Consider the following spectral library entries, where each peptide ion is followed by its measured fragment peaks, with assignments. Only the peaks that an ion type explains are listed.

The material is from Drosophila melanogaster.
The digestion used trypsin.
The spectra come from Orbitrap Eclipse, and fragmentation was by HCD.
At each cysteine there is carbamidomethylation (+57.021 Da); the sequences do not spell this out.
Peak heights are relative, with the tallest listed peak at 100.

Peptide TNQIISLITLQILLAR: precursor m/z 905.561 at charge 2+
* 1240.797; 100 y11
* 1353.881; 87 y12
* 1040.681; 57 y9
* 344.156; 49 b3
* 927.597; 46 y8
* 1153.765; 25 y10
* 1466.966; 23 y13
* 457.240; 22 b4
* 216.098; 14 b2
* 713.466; 13 y6
* 826.550; 13 y7
* 359.240; 9 y3
* 327.130; 8 b3-17
* 242.150; 8 internal QI
* 175.119; 8 y1
* 243.108; 8 internal NQ
* 472.324; 6 y4
* 246.156; 6 y2
* 639.346; 6 b6-18
* 440.213; 6 b4-17
* 214.155; 6 internal QI-28
* 429.245; 5 a4
* 585.407; 5 y5
* 355.235; 5 internal QII
* 570.324; 4 b5
* 356.193; 4 internal NQI
* 439.230; 3 b4-18
* 326.146; 3 b3-18
* 456.281; 3 internal ITLQ
* 1222.783; 3 y11-18
* 657.355; 3 b6
* 752.432; 3 b7-18
* 1335.869; 3 y12-18
* 201.123; 3 internal IS
* 640.331; 3 b6-17
* 553.299; 3 b5-17
* 770.441; 2 b7
* 316.161; 2 a3
* 1595.020; 2 y14
* 199.071; 2 b2-17
Confidence: secure

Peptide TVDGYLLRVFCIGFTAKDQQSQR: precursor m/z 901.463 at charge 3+
* 1252.131; 100 y21^2 M+1
* 173.128; 89 a2
* 761.353; 51 y6
* 646.327; 46 y5
* 1251.630; 41 y21^2
* 1061.532; 38 y9
* 889.448; 37 y7
* 1265.622; 37 y11
* 960.484; 36 y8
* 1194.618; 34 y20^2 M+1
* 201.123; 23 b2
* 895.791; 19 precursor-17^3
* 1495.778; 16 b13 M+1
* 1084.576; 16 y18^2 M+1
* 1194.116; 15 y20^2
* 1164.640; 14 b10
* 1243.123; 13 y21-17^2
* 1494.776; 13 b13
* 1208.603; 13 y10
* 1325.674; 12 b11 M+1
* 531.270; 12 y9^2
* 175.119; 12 y1
* 1324.671; 11 b11
* 1027.532; 11 y17^2
* 1084.075; 10 y18^2
* 633.315; 10 y11^2
* 445.228; 10 y7^2
* 918.506; 10 b8
* 480.747; 9 y8^2
* 1017.570; 9 b9
* 1437.757; 9 b12
* 1410.757; 9 a12 M+1
* 390.210; 9 y3
* 1378.706; 8 y12
* 1409.758; 8 a12
* 316.151; 7 b3
* 796.415; 6 y20^3
* 604.805; 6 y10^2
* 518.269; 6 y4
* 1742.903; 6 b15
* 200.139; 5 internal AK
Confidence: secure

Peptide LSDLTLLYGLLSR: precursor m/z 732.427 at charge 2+
* 708.403; 100 y6
* 821.487; 94 y7
* 934.570; 82 y8
* 1035.617; 81 y9
* 545.340; 50 y5
* 316.150; 49 b3
* 298.140; 29 b3-18
* 136.075; 27 imm(Y)
* 512.271; 23 b5-18
* 201.123; 21 b2
* 175.119; 18 y1
* 1263.730; 16 y11
* 625.355; 15 b6-18
* 215.139; 14 internal LT
* 1148.699; 14 y10
* 197.128; 12 internal LT-18
* 1350.758; 12 y12
* 183.113; 12 b2-18
* 173.128; 10 a2
* 199.180; 10 internal LL-28
* 417.198; 10 internal SDLT
* 643.368; 9 b6
* 530.282; 9 b5
* 227.175; 8 internal LL
* 375.236; 8 y3
* 229.118; 7 internal DL
* 143.118; 7 internal GL-28
* 330.166; 7 internal DLT
* 171.112; 7 internal GL
* 488.319; 6 y4
Confidence: secure